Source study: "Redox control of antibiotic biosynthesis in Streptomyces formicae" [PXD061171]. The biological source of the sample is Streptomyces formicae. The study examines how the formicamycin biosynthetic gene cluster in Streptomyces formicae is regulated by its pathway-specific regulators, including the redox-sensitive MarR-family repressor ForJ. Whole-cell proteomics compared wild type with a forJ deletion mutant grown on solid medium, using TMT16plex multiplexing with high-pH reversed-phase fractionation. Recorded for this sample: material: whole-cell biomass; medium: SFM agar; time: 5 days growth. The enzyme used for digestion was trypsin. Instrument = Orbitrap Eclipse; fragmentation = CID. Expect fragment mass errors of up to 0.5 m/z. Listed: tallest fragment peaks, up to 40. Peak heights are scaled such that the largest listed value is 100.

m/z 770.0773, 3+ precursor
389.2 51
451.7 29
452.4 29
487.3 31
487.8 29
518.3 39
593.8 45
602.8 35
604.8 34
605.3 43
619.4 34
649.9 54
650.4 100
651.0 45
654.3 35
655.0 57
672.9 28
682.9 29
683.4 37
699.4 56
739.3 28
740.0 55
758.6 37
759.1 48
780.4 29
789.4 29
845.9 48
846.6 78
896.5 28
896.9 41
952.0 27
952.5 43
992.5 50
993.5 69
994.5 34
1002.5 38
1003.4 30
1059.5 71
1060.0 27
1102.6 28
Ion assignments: y3 = 389.2 | b6++ = 451.7 | y4 = 518.3 | b9++ = 602.8 | y5 = 619.4 | b5 = 789.4 | b13++ = 845.9 | b14++ = 896.5 | b15-H2O++ or b15-NH3++ = 952.0 | y8 = 992.5 | b8 = 1102.6
Potential peptides:
* (tmtpro)-GEVAQLAETINQMTETLR, fairly confident
PTMs: a TMTpro tag on the N-terminus; Molecular formula: C91[13C]7H167N25[15N]2O34S; Theoretical neutral mass: 2307.2065 Da; Error: +1.5 ppm; Bond coverage: 8 of 17; Stretches of unproven order: G1-Q5, A7-E8, N11-M13, T16-R18